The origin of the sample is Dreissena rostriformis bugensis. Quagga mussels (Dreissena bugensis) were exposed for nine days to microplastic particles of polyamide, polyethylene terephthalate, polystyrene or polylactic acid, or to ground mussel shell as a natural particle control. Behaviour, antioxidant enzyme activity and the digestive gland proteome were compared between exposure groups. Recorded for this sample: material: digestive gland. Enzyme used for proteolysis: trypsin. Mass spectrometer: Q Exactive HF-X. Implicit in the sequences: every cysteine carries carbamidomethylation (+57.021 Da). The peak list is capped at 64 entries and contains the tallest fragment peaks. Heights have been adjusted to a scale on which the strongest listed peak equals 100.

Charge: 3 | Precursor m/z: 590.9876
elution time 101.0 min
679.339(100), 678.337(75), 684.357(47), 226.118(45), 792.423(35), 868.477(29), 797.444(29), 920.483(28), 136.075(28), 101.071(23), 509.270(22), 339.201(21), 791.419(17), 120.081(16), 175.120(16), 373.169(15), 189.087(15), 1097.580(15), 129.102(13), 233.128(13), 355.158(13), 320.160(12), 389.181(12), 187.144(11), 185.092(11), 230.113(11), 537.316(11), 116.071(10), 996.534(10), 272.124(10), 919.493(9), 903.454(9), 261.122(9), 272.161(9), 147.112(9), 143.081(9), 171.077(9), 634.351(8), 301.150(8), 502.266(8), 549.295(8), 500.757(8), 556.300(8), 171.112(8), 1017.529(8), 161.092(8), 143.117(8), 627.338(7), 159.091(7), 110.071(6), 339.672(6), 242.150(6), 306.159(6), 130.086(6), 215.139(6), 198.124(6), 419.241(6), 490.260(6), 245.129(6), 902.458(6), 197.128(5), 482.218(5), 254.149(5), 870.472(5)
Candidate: STTTIGLTQALGAHLMR
Conf.: confident, 99%
PTMs: none; Elemental formula: C75H131N23O24S; Calculated mass: 1769.9458 Da; Matched intensity: 32%; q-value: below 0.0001; Source protein: C-1-tetrahydrofolate synthase, cytoplasmic (DPMN_089028, A0A9D4KVM2); Measured neutral mass: 1769.941 Da; Order taken from the database: S1-T2, T3-I5, G6-L7
Fragment assignments: [(101.071, "imm(Q)"), (110.071, "imm(H)"), (161.092, "a2"), (171.077, "b2-H2O"), (175.120, "y1"), (189.087, "b2"), (242.150, "int ALG"), (254.149, "int TIG-H2O"), (272.124, "b3-H2O"), (272.161, "int TIG"), (301.150, "int TQA"), (306.159, "y2"), (373.169, "b4-H2O"), (419.241, "y3"), (490.260, "y9-NH3++"), (549.295, "y10++"), (556.300, "y4"), (627.338, "y5"), (634.351, "y12++"), (684.357, "y6"), (797.444, "y7"), (868.477, "y8"), (996.534, "y9"), (1097.580, "y10")]